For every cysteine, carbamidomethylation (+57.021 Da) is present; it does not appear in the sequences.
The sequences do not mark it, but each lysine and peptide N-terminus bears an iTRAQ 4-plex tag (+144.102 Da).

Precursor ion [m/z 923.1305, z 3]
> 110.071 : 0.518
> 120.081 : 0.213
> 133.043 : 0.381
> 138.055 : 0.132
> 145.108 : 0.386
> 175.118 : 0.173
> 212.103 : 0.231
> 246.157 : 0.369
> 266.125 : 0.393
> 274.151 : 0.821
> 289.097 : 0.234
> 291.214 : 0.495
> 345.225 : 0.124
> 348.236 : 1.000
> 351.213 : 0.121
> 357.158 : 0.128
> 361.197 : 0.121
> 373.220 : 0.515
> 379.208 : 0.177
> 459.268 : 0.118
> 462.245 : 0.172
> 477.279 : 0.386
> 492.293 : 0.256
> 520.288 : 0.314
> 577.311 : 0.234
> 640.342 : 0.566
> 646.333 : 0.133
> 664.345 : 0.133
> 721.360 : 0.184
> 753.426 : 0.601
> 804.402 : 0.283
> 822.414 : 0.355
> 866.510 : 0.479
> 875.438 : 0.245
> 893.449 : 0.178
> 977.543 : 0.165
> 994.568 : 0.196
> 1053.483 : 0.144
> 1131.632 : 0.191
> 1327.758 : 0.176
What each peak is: y1 +K 291.214; y2 +G 348.236; y3 +E 477.279; y4 +Y 640.342; y5 +L 753.426; y6 +I 866.510; y7 +Q 994.568; y8 +H 1131.632; y10 +PV 1327.758; b1 +E 274.151; b2 +V 373.220; b3 +F 520.288; b4 +G 577.311; b5 +S 664.345; b6 +G 721.360; b7 +T 822.414; b8 +A 893.449; b9 +C 1053.483; y3-H2O 459.268; y7-NH3 977.543; b5-H2O 646.333; b7-H2O 804.402; b8-H2O 875.438; a1 246.157; a2 345.225; a3 492.293; int HQ 266.125; int CQ 289.097; int VCP 357.158; int HQI 379.208; int PVHQ 462.245; Imm-H 110.071; Imm-F 120.081; Imm-C(cam) 133.043; whole tag 145.108
Assignment: EVFGSGTACQVCPVHQILYEGK
Match confidence: confident, 99%
Mods: only the fixed ones; Calculated mass: 2766.3713 Da; Mass error: -0.6 ppm; Matched intensity: 94%; Bonds covered: 18 of 21; Neutral mass: 2766.370 Da; Stretches of unproven order: Q10-C12, P13-V14

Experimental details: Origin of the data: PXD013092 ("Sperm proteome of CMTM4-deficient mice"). The origin of the sample is Mus musculus. Sample conditions: material: sperm; itraq mix: Cmtm4 knockout and wild type. Digested with trypsin. Instrument of acquisition: Q Exactive.